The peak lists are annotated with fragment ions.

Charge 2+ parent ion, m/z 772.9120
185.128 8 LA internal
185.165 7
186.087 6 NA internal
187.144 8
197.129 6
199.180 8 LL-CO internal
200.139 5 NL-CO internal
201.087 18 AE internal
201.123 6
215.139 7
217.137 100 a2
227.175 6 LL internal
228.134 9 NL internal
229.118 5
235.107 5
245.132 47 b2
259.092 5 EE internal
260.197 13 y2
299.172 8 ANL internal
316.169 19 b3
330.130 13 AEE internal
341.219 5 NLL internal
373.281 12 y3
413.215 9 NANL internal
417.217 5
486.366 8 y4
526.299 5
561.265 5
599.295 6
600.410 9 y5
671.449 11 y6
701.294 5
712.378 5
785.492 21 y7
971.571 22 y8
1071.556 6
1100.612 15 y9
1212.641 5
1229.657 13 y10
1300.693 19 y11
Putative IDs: {"MLAEEWNANLLLK": 0.99}
Mods: none
Molecular formula: C70H113N17O20S
Monoisotopic mass: 1543.8069 Da
Intensity explained: 82%
Cleavages seen: 10 of 12
From protein: Bifunctional NAD(P)H-hydrate repair enzyme (nnrE, Q8KD16)
Precursor neutral mass: 1543.809 Da
Order taken from the database: M1-L2, L12-K13

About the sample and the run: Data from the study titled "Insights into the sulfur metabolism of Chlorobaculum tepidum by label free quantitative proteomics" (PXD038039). The biological material was derived from Chlorobaculum tepidum TLS. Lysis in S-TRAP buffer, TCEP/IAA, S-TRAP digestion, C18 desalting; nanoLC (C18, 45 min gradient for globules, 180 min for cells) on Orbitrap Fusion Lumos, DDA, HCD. Experimental condition: material: whole cell lysate; time: 20 hours post incubation. Enzyme: trypsin. Acquired with HCD fragmentation.